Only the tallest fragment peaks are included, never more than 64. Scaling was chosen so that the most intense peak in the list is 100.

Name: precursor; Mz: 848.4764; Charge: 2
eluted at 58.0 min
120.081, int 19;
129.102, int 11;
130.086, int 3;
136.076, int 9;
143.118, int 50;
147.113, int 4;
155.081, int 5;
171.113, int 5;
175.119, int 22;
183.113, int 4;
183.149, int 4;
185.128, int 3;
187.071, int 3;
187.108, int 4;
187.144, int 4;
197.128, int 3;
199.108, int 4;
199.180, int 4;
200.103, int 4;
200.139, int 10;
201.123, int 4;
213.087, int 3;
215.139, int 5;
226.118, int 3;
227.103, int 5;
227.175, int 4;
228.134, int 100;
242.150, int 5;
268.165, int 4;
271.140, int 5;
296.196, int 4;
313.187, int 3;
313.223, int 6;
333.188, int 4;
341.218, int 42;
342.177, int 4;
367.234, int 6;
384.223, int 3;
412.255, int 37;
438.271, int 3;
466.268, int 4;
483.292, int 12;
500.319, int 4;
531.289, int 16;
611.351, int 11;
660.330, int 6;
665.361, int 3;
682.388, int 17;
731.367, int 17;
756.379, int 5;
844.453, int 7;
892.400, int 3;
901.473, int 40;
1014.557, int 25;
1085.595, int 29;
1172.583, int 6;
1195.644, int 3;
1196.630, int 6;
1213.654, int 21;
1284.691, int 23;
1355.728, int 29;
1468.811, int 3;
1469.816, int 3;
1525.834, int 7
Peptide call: [+57.0215]-IGIAAQALGIAEGALDR (probable, 90%)
Chemical formula: C73H126N22O24; Precursor error: +4.0 ppm; Matched intensity: 80%; Bonds covered: 13 of 16; Protein's organism: Roseburia intestinalis; Observed mass: 1694.938 Da
Fragment assignments: y1 175.12, y5 531.29, y6 660.33, y7 731.37, y8 844.45, y9 901.47, y10 1014.56, y11 1085.60, y12 1213.65, y13 1284.69, y14 1355.73, y15 1468.81, y16 1525.83, b1 171.11, b2 228.13, b3 341.22, b4 412.26, b5 483.29, b6 611.35, b7 682.39, y12-H2O 1195.64, y12-NH3 1196.63, b7-NH3 665.36, a1 143.12, a2 200.14, a3 313.22, internal IA 185.13, internal EG 187.07, internal AQ 200.10, internal GIA 242.15, internal AAQ 271.14, internal QAL 313.19, internal AAQA 342.18, internal IAAQ 384.22, y15 isotope 1469.82

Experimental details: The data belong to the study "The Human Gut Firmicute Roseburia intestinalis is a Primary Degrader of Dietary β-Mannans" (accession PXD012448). Sample from Roseburia intestinalis L1-82. The sample: strain: L1-82; genome: PRJNA30005; medium: YCFA with 0.5% glucose; time: mid-exponential phase. Proteolysis: trypsin. These are HCD spectra acquired on Q Exactive.